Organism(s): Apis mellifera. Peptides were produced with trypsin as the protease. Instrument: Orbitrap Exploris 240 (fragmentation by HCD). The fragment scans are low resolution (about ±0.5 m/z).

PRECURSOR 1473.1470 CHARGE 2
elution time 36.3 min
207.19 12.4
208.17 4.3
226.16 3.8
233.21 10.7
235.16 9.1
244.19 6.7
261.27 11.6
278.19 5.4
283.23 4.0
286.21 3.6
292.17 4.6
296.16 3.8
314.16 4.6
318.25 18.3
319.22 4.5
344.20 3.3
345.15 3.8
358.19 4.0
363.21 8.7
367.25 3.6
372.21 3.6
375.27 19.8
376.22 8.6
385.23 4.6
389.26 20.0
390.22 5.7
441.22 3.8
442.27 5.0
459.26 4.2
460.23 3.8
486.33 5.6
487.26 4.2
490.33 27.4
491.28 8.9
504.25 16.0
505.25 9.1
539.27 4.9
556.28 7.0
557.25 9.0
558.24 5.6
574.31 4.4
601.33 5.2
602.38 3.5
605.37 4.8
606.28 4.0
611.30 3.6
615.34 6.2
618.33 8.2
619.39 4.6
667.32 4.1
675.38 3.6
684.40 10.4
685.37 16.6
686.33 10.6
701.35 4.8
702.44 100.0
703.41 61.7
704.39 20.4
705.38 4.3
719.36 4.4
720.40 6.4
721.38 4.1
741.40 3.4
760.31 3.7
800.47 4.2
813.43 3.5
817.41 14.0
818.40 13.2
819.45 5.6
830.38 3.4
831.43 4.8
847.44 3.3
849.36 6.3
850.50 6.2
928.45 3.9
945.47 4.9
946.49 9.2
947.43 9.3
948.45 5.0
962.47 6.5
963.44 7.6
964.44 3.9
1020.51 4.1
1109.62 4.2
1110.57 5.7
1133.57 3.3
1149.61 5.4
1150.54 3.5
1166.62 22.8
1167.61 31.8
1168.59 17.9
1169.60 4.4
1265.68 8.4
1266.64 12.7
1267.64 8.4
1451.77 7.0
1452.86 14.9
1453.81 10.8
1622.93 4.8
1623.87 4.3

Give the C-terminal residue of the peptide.
Lysine, i.e. K.

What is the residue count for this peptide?
The peptide is 27 residues long.

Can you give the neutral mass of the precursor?
Using (m/z − 1.00728) × 2, the mass is 2944.279 Da.

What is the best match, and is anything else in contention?
1. AYQPYNENTGADGIWVGYEDPDTAGNK, probability 98%

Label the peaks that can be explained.
m/z 261.27: y2+
m/z 318.25: y3+
m/z 389.26: y4+
m/z 490.33: y5+
m/z 702.44: y7+
m/z 817.41: y8+
m/z 946.49: y9+
m/z 1109.62: y10+
m/z 1166.62: y11+
m/z 1265.68: y12+
m/z 1451.77: y13+
m/z 235.16: b2+
m/z 363.21: b3+
m/z 244.19: y2-NH3+
m/z 372.21: y4-NH3+
m/z 684.40: y7-H2O+
m/z 685.37: y7-NH3+
m/z 800.47: y8-NH3+
m/z 928.45: y9-H2O+
m/z 1149.61: y11-NH3+
m/z 345.15: b3-H2O+
m/z 442.27: b4-H2O+
m/z 719.36: b6-H2O+
m/z 720.40: b6-NH3+
m/z 849.36: b7-NH3+
m/z 962.47: b8-H2O+
m/z 963.44: b8-NH3+
m/z 207.19: a2+
m/z 1110.57: a10+
m/z 390.22: y4+ M+1
m/z 491.28: y5+ M+1
m/z 964.44: b8-NH3+ M+1
m/z 1150.54: y11-NH3+ M+1

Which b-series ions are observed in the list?
b2 and b3.